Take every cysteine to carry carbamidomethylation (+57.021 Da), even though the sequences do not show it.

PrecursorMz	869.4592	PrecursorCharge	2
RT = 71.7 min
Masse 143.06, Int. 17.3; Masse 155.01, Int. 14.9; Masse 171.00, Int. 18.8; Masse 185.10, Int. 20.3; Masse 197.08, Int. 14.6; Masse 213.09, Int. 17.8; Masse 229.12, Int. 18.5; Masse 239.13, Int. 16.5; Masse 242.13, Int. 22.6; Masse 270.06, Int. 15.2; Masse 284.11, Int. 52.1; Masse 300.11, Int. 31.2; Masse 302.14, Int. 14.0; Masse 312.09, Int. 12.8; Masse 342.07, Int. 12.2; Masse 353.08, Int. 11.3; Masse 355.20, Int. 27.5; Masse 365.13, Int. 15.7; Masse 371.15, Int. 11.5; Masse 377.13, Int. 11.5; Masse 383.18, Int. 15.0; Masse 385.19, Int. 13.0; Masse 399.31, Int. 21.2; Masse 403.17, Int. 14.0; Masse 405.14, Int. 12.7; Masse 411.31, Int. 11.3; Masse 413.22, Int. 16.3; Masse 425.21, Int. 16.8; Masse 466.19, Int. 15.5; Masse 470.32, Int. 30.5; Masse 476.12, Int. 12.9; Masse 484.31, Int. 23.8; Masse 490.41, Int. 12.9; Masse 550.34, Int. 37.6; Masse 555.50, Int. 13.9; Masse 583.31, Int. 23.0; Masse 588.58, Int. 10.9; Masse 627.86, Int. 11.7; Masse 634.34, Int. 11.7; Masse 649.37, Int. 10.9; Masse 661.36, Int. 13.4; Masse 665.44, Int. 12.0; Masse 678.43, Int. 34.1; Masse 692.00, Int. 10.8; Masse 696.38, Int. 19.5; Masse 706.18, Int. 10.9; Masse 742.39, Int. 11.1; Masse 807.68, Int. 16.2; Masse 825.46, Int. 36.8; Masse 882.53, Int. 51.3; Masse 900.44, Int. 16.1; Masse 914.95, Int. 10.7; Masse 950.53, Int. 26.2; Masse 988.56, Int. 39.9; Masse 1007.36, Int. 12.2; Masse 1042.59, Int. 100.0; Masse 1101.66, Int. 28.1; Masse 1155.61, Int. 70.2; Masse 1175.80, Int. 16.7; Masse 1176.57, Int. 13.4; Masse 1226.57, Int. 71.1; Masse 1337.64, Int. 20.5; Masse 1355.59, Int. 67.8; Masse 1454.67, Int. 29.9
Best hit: IGLVEALCGFQFTFK(+8), 99%
Mods: a heavy SILAC label on K15
Theoretical neutral mass: 1736.9051 Da
Error: -0.7 ppm
Matched intensity: 55%
Species: Homo sapiens
Observed mass: 1736.904 Da
Peak labels:
155.01,y_1
302.14,y_2
403.17,y_3
550.34,y_4
678.43,y_5
825.46,y_6
882.53,y_7
1042.59,y_8
1155.61,y_9
1226.57,y_10
1355.59,y_11
1454.67,y_12
171.00,b_2
284.11,b_3
383.18,b_4
583.31,b_6
696.38,b_7
385.19,y_3-H2O
661.36,y_5-NH3
1337.64,y_11-H2O
365.13,b_4-H2O
143.06,a_2
355.20,a_4
484.31,a_5

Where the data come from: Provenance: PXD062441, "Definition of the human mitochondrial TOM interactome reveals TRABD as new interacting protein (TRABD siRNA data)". Sample origin: Homo sapiens. Sample conditions: strain: HEK293 Flp-In T-REx; material: whole cell lysate; medium: SILAC DMEM high glucose with 10% dialyzed FBS; time: 72 h after siRNA transfection; silac mix: TRABD siRNA versus non-targeting siRNA. Proteins were cut into peptides with trypsin. Run on Orbitrap Ascend, fragmented with HCD. Fragment tolerance: 0.5 m/z.